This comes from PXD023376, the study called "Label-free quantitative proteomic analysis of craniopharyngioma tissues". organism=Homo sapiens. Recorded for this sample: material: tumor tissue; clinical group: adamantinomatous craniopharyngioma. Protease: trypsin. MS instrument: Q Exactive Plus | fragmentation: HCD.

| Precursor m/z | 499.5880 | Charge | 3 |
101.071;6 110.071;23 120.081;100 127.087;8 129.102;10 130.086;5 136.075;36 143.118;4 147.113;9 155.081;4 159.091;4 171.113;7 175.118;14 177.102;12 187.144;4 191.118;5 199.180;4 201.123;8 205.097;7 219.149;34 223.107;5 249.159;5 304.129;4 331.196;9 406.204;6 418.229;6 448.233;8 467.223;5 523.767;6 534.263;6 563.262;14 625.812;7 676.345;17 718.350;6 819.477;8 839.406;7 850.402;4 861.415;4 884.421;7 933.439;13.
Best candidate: FVGFISQHYSPSK 0.99
Precursor neutral mass: 1495.742 Da; Residues whose order the peaks leave open: F1-V2, G3-F4, S6-Q7, H8-Y9, P11-S12
Assignments: immonium Q at 101.071, immonium H at 110.071, immonium F at 120.081, y1-H2O at 129.102, y1-NH3 at 130.086, immonium Y at 136.075, y1 at 147.113, int. GF-CO at 177.102, int. IS at 201.123, int. GF at 205.097, a2 at 219.149, y3 at 331.196, y4 at 418.229, y8++ at 467.223, y9++ at 523.767, y11++ at 625.812, y6 at 718.350, y8 at 933.439